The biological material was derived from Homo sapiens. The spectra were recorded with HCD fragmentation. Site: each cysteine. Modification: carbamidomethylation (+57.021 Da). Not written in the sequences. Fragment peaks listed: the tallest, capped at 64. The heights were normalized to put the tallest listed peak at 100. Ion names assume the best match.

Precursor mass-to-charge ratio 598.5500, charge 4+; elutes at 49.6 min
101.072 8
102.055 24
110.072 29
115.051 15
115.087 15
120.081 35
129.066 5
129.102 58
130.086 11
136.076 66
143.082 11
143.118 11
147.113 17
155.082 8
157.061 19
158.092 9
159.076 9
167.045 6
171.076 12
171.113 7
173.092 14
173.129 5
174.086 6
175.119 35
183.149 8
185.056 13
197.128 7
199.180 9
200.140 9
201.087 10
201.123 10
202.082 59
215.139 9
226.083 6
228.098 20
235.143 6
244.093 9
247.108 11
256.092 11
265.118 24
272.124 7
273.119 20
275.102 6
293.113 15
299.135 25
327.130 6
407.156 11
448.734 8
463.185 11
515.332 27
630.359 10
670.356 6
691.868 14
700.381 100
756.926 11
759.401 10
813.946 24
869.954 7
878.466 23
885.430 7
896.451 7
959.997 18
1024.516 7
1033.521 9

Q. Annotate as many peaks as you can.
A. 175.119 -> y1, 515.332 -> y4, 630.359 -> y5, 759.401 -> y6, 896.451 -> y7, 448.734 -> y7++, 1033.521 -> y8, 700.381 -> y11++, 756.926 -> y12++, 813.946 -> y13++, 878.466 -> y14++, 959.997 -> y15++, 1024.516 -> y16++, 202.082 -> b2, 273.119 -> b3, 158.092 -> y1-NH3, 691.868 -> y11-NH3++, 869.954 -> y14-NH3++, 185.056 -> b2-NH3, 256.092 -> b3-NH3, 327.130 -> b4-NH3, 174.086 -> a2, 115.087 -> internal AA-CO, 143.082 -> internal AA, 173.092 -> internal AE-CO, 201.087 -> internal AE, 226.083 -> internal EN-H2O, 244.093 -> internal EN, 265.118 -> internal EY-CO, 272.124 -> internal AAE, 275.102 -> internal EY-H2O, 293.113 -> internal EY, 407.156 -> internal YEN, 102.055 -> imm. E, 110.072 -> imm. H, 136.076 -> imm. Y

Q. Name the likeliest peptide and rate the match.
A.
1. SNAAEYENIPIRHHEDNLLR (0.99)

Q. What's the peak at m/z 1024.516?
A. m/z 1024.516 = y16++; the last 16 residues (EYENIPIRHHEDNLLR), charge 2+.

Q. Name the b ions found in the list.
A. b2 and b3.

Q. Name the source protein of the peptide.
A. U5 small nuclear ribonucleoprotein 200 kDa helicase (SNRNP200, O75643), residues 1850 to 1869.

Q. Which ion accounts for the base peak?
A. m/z 700.381, ion y11++, the last 11 residues (PIRHHEDNLLR), charge 2+.